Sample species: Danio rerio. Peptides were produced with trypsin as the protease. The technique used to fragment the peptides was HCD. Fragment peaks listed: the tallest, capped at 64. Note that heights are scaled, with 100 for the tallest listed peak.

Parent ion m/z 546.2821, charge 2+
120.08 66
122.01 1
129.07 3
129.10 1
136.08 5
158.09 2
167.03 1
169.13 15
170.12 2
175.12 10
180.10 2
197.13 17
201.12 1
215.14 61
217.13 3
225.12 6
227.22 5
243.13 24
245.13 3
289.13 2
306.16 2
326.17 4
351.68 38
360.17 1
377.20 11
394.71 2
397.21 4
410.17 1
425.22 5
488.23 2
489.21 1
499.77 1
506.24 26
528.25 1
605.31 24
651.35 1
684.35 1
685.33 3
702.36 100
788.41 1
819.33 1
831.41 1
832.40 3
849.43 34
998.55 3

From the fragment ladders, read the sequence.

The neutral mass is 1090.550 Da for the 2+ precursor at m/z 546.2821.

y ions: C-terminus first, starting mass water plus a proton (19.018):
y1 175.12: +156.10 = R
y2 306.16: +131.04 = M
y3 377.20: +71.04 = A
y4 506.24: +129.04 = E
y5 605.31: +99.07 = V
y6 702.36: +97.05 = P
y7 849.43: +147.07 = F
From the last y ion up to MH+: 242.13 = a mass that would fit E + L/I, or K + N

These singly charged ions give only part of the sequence: [242.13]FPVEAMR.

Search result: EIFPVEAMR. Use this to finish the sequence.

242.13 = EI (calculated 242.127)
The whole peptide comes to 1090.548 Da, against 1090.550 measured.

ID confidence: 99%
Interpreted peaks: 175.12 = y1, 306.16 = y2, 377.20 = y3, 506.24 = y4, 605.31 = y5, 702.36 = y6, 351.68 = y6++, 849.43 = y7, 425.22 = y7++, 243.13 = b2, 158.09 = y1-NH3, 289.13 = y2-NH3, 360.17 = y3-NH3, 488.23 = y4-H2O, 489.21 = y4-NH3, 684.35 = y6-H2O, 685.33 = y6-NH3, 831.41 = y7-H2O, 832.40 = y7-NH3, 225.12 = b2-H2O, 215.14 = a2, 169.13 = int(PV-CO), 197.13 = int(PV), 217.13 = int(FP-CO), 245.13 = int(FP), 326.17 = int(PVE), 397.21 = int(PVEA), 528.25 = int(PVEAM), 120.08 = Imm-F